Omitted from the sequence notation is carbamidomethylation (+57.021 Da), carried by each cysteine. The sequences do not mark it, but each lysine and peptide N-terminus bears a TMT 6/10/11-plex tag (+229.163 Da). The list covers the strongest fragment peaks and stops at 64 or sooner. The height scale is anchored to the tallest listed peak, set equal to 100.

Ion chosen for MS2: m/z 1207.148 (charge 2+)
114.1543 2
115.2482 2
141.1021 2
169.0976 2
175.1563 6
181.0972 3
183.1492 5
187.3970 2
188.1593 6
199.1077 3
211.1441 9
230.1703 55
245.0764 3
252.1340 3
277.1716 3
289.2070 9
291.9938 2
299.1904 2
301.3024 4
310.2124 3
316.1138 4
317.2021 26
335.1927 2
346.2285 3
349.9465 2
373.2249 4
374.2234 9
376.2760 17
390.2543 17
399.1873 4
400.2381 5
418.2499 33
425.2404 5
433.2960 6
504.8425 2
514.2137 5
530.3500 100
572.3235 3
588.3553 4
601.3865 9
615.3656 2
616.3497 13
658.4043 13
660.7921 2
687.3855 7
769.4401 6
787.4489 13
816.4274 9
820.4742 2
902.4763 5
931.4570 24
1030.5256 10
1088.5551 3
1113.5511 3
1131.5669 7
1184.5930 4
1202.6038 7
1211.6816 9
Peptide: STPTAEDVTAPLVDEGAPGK, 99%
PTMs: only the fixed ones | Bond coverage: 16 of 19 | From protein: Microtubule-associated protein tau (MAPT, P10636) | Protein's organism: Homo sapiens | Residues the ladder does not order: P3-T4, P11-V13
Explained peaks:
- 376.28: y1+
- 433.30: y2+
- 530.35: y3+
- 601.39: y4+
- 658.40: y5+
- 787.45: y6+
- 902.48: y7+
- 1211.68: y10+
- 317.20: b1+
- 418.25: b2+
- 616.35: b4+
- 687.39: b5+
- 816.43: b6+
- 931.46: b7+
- 1030.53: b8+
- 1131.57: b9+
- 1202.60: b10+
- 769.44: y6-H2O+
- 400.24: b2-H2O+
- 1113.55: b9-H2O+
- 1184.59: b10-H2O+
- 289.21: a1+
- 390.25: a2+
- 588.36: a4+
- 141.10: internal AP-CO
- 169.10: internal AP
- 181.10: internal TP-H2O
- 183.15: internal PL-CO
- 199.11: internal TP
- 211.14: internal PL
- 245.08: internal ED
- 310.21: internal PLV
- 316.11: internal AED
- 399.19: internal PTAE
- 425.24: internal PLVD
- 514.21: internal PTAED
- 230.17: intact tag

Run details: The peptides result from digestion with trypsin.